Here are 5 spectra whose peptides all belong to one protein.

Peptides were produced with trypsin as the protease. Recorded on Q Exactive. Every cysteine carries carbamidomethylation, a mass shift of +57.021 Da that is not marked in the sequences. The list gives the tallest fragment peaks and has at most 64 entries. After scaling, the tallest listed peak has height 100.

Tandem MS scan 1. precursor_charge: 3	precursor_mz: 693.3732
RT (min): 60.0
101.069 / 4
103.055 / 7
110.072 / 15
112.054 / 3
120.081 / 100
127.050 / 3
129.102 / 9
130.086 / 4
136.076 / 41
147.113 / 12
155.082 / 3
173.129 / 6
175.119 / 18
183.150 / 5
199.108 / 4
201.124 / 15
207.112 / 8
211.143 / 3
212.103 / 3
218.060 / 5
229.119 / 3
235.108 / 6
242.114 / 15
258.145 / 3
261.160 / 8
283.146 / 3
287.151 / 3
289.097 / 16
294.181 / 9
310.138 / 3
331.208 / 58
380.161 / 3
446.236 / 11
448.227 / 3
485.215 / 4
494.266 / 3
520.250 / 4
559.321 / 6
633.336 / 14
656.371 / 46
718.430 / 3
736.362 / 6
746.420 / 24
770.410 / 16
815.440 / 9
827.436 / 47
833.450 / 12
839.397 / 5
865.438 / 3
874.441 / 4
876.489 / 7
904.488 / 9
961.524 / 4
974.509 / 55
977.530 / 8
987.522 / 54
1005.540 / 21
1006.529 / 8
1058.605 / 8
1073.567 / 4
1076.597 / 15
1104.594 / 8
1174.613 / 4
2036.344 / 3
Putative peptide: FRSEILSATVFGNPIDGVR
Certainty: 0.99
Identified fragments: {"y_1": 175.12, "y_3": 331.21, "y_4": 446.24, "y_5": 559.32, "y_6": 656.37, "y_7": 770.41, "y_8": 827.44, "y_9": 974.51, "y_10": 1073.57, "y_11": 1174.61, "b_4": 520.25, "b_5": 633.34, "b_6": 746.42, "b_7": 833.45, "b_8": 904.49, "b_9": 1005.54, "b_10": 1104.59, "b_16^2": 874.44, "b_2-NH3": 287.15, "b_7-H2O": 815.44, "b_9-H2O": 987.52, "b_9-H2O^2": 494.27, "b_16-H2O^2": 865.44, "a_8": 876.49, "internal LS-CO": 173.13, "internal PI-CO": 183.15, "internal LS": 201.12, "internal PI": 211.14, "internal NP": 212.10, "internal ID": 229.12, "imm(F)": 120.08}

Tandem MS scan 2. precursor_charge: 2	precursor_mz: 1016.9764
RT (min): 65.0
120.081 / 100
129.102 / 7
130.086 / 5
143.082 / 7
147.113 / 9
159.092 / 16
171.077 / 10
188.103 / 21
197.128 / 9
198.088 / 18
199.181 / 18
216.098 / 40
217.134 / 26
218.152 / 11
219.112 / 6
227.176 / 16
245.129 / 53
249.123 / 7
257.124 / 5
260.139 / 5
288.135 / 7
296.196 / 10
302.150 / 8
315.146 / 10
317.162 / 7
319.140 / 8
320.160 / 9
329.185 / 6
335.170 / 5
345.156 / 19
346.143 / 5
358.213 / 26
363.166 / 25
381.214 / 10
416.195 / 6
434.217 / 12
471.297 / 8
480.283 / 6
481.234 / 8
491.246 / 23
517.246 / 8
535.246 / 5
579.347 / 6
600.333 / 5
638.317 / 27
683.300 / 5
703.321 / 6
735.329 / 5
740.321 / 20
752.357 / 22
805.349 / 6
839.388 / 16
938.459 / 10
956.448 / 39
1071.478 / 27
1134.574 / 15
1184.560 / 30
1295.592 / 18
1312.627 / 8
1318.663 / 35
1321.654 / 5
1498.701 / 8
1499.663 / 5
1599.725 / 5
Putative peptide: NTFATWQLDGFNFGSEAK
Certainty: 0.99
Identified fragments: {"y_1": 147.11, "y_2": 218.15, "y_5": 491.25, "y_6": 638.32, "y_7": 752.36, "y_9": 956.45, "y_10": 1071.48, "y_11": 1184.56, "y_12": 1312.63, "y_13": 1498.70, "b_2": 216.10, "b_3": 363.17, "b_5": 535.25, "b_14": 1599.73, "y_1-H2O": 129.10, "y_1-NH3": 130.09, "y_3-H2O": 329.19, "y_7-NH3": 735.33, "y_12-NH3": 1295.59, "b_2-H2O": 198.09, "b_3-H2O": 345.16, "b_3-NH3": 346.14, "b_4-H2O": 416.20, "b_5-H2O": 517.25, "b_6-H2O": 703.32, "a_2": 188.10, "a_3": 335.17, "internal FA": 219.11, "internal TF": 249.12, "internal TW-CO": 260.14, "internal TW": 288.14, "internal TFA-H2O": 302.15, "internal WQ": 315.15, "internal GFN": 319.14, "internal TFA": 320.16, "imm(F)": 120.08, "imm(W)": 159.09}
Likely interfering peptide: ILEPFLPSPVVVGSDGNYK (2+, m/z 1016.05): b_2 227.18, y_6 683.30, y_7 740.32, y_8 839.39, y_9 938.46, y_11 1134.57, y_13 1318.66

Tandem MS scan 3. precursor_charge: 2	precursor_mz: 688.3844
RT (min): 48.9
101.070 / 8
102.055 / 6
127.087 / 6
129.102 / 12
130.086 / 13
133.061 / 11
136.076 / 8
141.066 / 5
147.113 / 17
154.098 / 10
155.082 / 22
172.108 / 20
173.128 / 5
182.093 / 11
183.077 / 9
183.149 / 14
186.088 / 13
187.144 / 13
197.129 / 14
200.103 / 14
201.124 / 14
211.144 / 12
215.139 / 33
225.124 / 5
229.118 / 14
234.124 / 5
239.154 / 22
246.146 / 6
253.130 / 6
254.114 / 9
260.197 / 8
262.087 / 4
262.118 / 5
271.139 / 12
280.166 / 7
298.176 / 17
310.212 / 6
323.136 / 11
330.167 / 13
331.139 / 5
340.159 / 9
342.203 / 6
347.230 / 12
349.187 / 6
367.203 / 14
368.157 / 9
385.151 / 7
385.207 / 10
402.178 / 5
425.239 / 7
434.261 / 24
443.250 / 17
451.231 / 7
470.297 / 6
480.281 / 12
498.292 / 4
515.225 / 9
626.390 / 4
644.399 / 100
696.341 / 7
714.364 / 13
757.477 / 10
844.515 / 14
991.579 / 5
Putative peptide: QAANFSIPISSIK
Certainty: 0.99
Identified fragments: {"y_1": 147.11, "y_2": 260.20, "y_3": 347.23, "y_4": 434.26, "y_6": 644.40, "y_7": 757.48, "y_8": 844.52, "y_9": 991.58, "b_2": 200.10, "b_3": 271.14, "y_1-H2O": 129.10, "y_1-NH3": 130.09, "y_6-H2O": 626.39, "b_2-H2O": 182.09, "b_2-NH3": 183.08, "b_3-H2O": 253.13, "b_3-NH3": 254.11, "b_4-NH3": 368.16, "b_5-NH3": 515.23, "b_7-H2O": 714.36, "a_1": 101.07, "a_2": 172.11, "internal SI-CO": 173.13, "internal IP-CO": 183.15, "internal AN": 186.09, "internal SI": 201.12, "internal IP": 211.14, "internal NF-CO": 234.12, "internal NF": 262.12, "internal SIP-H2O": 280.17, "internal SIP": 298.18, "internal PISS": 385.21, "internal PISSI": 498.29}

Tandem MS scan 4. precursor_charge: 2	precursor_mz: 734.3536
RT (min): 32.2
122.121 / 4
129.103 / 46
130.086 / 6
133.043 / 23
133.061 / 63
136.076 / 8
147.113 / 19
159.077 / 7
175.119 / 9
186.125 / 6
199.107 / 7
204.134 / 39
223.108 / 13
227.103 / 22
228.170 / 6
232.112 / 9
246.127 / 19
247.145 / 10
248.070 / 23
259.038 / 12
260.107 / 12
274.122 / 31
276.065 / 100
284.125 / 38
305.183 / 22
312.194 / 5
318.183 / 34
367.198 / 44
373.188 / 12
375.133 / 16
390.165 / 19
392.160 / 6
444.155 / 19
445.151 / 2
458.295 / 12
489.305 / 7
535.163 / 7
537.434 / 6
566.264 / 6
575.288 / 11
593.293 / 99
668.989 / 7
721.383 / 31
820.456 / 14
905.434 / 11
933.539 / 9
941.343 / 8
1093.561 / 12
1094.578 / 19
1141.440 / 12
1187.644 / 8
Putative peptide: DCVCIVKPEYGK
Certainty: 0.99
Identified fragments: {"y_1": 147.11, "y_2": 204.13, "y_3": 367.20, "y_5": 593.29, "y_6": 721.38, "y_7": 820.46, "y_8": 933.54, "y_9": 1093.56, "b_2": 276.07, "b_3": 375.13, "b_4": 535.16, "y_1-H2O": 129.10, "y_1-NH3": 130.09, "y_2-H2O": 186.13, "y_5-H2O": 575.29, "a_2": 248.07, "internal PE-CO": 199.11, "internal PE": 227.10, "internal VK": 228.17, "internal CV-CO": 232.11, "internal CI-CO": 246.13, "internal CV": 260.11, "internal CI": 274.12, "internal VCI": 373.19, "internal PEY": 390.17, "imm(C(cam))": 133.04, "imm(Y)": 136.08}

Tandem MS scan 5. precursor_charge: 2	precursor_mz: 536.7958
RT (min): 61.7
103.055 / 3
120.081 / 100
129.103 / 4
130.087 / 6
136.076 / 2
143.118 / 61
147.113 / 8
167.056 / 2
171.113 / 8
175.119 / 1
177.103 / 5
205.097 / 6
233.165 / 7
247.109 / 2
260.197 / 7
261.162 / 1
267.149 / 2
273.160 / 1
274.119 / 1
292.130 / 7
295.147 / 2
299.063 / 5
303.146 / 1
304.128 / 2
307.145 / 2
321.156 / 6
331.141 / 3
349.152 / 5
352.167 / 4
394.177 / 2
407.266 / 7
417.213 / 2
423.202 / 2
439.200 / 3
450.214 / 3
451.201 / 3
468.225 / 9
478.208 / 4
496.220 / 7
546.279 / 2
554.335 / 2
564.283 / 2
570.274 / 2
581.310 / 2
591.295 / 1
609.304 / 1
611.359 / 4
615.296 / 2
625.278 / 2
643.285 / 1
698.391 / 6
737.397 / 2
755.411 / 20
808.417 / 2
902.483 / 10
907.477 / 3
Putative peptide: GIFGSGFFIK
Certainty: 0.99
Identified fragments: {"y_1": 147.11, "y_2": 260.20, "y_3": 407.27, "y_4": 554.34, "y_5": 611.36, "y_6": 698.39, "y_7": 755.41, "y_8": 902.48, "b_2": 171.11, "y_1-H2O": 129.10, "y_1-NH3": 130.09, "y_7-H2O": 737.40, "a_2": 143.12, "internal FG-CO": 177.10, "internal FG": 205.10, "internal IF-CO": 233.17, "internal IF": 261.16, "internal FF-CO": 267.15, "internal FGS-H2O": 274.12, "internal FGS": 292.13, "internal FF": 295.15, "internal FGSG": 349.15, "internal GFF": 352.17, "internal SGFF": 439.20, "imm(F)": 120.08}

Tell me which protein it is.
Trypsin domain-containing protein (TPE_2799, S6A5D3, Treponema pedis).

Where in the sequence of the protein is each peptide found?
DCVCIVKPEYGK (24-35), GIFGSGFFIK (66-75), QAANFSIPISSIK (230-242), FRSEILSATVFGNPIDGVR (321-339), NTFATWQLDGFNFGSEAK (395-412).

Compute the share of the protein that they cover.
12% of the protein: 72 of 589 residues.